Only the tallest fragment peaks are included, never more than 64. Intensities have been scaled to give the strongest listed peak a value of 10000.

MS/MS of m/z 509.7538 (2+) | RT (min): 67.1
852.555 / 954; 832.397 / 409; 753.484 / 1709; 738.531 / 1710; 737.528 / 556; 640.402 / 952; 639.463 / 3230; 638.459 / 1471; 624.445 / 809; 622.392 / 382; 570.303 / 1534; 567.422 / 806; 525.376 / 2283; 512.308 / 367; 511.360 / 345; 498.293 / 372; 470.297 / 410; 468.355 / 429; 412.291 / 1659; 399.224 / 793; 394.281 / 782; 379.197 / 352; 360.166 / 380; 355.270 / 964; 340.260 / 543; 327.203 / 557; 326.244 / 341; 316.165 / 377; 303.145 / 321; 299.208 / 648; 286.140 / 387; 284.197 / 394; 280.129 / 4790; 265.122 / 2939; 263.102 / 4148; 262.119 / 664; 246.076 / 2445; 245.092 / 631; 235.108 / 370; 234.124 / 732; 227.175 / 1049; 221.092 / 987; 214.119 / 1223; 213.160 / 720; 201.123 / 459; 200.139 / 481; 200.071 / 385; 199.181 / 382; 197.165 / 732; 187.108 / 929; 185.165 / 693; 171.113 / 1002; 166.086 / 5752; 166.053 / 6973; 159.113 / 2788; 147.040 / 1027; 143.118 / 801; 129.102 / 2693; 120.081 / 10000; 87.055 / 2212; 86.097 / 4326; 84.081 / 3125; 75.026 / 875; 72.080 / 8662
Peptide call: SVFDPIGHF [98%]
Cleavages seen: 5 of 8
From protein: Bromodomain-containing protein 4 (BRD4, O60885)
Protein positions: 815-823
Observed mass: 1017.493 Da
Annotation: 72.080 [immonium V] | 86.097 [immonium L/I] | 120.081 [immonium F] | 159.113 [a2] | 166.086 [y1] | 187.108 [b2] | 303.145 [y2] | 316.165 [b3-18] | 360.166 [y3] | 570.303 [y5] | 832.397 [y7]
Probable second peptide in the scan: VAKLILVNF, charge 2, m/z 508.83; its peaks: 171.113 [b2] | 280.129 [y2] | 299.208 [b3] | 379.197 [y3] | 412.291 [b4] | 525.376 [b5] | 638.459 [b6] | 737.528 [b7]

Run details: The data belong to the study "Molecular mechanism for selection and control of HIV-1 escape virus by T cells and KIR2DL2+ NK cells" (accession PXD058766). The study's record names Homo sapiens and Human immunodeficiency virus 1. Recorded for this sample: strain: CD4.221-C*12:02; material: B lymphoblastoid cells; treatment: HIV-1 NL4-3 PolV472A infection; genotype: virus Pol V472A mutant; time: 3 days post infection; extract: HLA class I peptides (W6/32 immunoprecipitation); fraction: even fraction pool. No protease was used to prepare these peptides. Run on Q Exactive HF.